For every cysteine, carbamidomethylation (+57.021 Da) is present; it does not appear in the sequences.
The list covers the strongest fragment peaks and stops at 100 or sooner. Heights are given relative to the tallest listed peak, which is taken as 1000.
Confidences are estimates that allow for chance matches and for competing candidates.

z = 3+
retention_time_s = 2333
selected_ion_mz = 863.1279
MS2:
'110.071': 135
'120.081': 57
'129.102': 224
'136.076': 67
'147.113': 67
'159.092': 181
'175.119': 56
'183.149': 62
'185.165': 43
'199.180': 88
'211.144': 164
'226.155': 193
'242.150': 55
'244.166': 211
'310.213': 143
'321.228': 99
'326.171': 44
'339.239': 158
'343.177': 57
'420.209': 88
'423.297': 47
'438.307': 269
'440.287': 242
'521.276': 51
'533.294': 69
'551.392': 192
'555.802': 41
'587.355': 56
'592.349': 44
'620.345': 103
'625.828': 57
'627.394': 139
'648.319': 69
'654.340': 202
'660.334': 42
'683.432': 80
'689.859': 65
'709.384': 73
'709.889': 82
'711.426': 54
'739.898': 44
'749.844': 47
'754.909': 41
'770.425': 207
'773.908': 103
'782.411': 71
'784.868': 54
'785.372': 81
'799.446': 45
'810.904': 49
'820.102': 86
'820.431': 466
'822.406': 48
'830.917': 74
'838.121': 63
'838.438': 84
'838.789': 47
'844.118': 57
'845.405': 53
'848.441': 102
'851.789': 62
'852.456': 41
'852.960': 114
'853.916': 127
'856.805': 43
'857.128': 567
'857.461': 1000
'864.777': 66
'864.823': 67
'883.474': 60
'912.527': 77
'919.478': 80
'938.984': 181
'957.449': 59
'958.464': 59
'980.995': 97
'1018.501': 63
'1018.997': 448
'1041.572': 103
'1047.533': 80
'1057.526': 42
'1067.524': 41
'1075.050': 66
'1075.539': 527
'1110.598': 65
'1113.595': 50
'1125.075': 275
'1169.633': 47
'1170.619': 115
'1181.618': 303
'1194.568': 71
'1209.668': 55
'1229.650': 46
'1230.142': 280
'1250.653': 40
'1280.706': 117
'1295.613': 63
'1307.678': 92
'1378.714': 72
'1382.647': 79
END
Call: KPLVLCGDLNVAHEEIDLRNPKG, almost certain
Calculated monoisotopic mass: 2586.3588 Da
Bonds covered: 14 of 22
Protein: DNA repair nuclease/redox regulator APEX1 (APEX1, P27695)
Protein positions: 203-225
Observed mass: 2586.362 Da
Residues whose order the peaks leave open: G7-D8, L9-N10, D17-G23
Labelled peaks: 857.461 is precursor-17(3+), 857.128 is precursor-18(3+), 1075.539 is y19(2+), 820.431 is y22(3+), 1018.997 is y18(2+), 1181.618 is y21(2+), 1230.142 is y22(2+), 1125.075 is y20(2+), 438.307 is b4, 654.340 is y11(2+), 226.155 is b2, 551.392 is b5, 938.984 is y17(2+), 211.144 is b4-17(2+), 339.239 is b3, 310.213 is int PLV, 110.071 is imm(H), 1280.706 is b12, 1170.619 is y10, 852.960 is y15(2+), 1041.572 is y9, 773.908 is b14(2+), 321.228 is b3-18, 1307.678 is y11, 838.438 is b15(2+), 709.889 is b13(2+) isotope, 683.432 is a6, 912.527 is y8, 709.384 is b13(2+), 1378.714 is y12, 782.411 is y7-17, 1110.598 is b10, 689.859 is y12(2+), 883.474 is b8, 1209.668 is b11, 711.426 is b6, 423.297 is int PLVL, 799.446 is y7, 555.802 is b10(2+)

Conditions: organism=Homo sapiens. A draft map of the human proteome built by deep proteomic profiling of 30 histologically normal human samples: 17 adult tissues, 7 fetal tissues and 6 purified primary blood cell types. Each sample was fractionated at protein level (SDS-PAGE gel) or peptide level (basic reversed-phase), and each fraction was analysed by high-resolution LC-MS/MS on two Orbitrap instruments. Experimental condition: clinical group: histologically normal; time: fetal; material: testis; extract: SDS-PAGE gel protein fractionation; method: gel fractionation, LTQ Orbitrap Velos; fraction: 15. Fragmentation by HCD.